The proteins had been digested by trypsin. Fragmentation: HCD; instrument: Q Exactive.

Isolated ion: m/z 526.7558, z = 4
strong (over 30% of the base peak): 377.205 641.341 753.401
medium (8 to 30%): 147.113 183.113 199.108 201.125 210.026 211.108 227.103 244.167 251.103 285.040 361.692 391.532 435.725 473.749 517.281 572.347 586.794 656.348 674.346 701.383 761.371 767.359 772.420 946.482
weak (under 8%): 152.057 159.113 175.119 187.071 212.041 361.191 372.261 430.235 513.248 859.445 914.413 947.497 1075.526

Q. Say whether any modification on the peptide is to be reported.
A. The answer is no.

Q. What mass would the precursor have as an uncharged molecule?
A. The calculation (m/z − 1.00728) × 4 returns 2102.994 Da.

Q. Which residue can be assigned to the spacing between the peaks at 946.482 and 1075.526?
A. Peak-to-peak difference 129.044; matches glutamate (E), residue mass 129.043.

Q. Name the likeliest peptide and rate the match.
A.
1. EVESKETEPESSAEAEKPK (confident)

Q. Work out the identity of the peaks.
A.
  586.794 y11++
  244.167 y2
  201.125 a2
  572.347 y5
  946.482 y9
  391.532 y11+++
  147.113 y1
  772.420 y7
  701.383 y6
  211.108 b2-H2O
  473.749 y9++
  914.413 b8-H2O
  430.235 y8++
  372.261 y3
  859.445 y8
  1075.526 y10

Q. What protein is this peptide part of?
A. CCAAT/enhancer-binding protein zeta (Cebpz, P53569), residues 660 to 678.

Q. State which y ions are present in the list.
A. y1, y2, y3, y5, y6, y7, y8, y9, y10 and y11.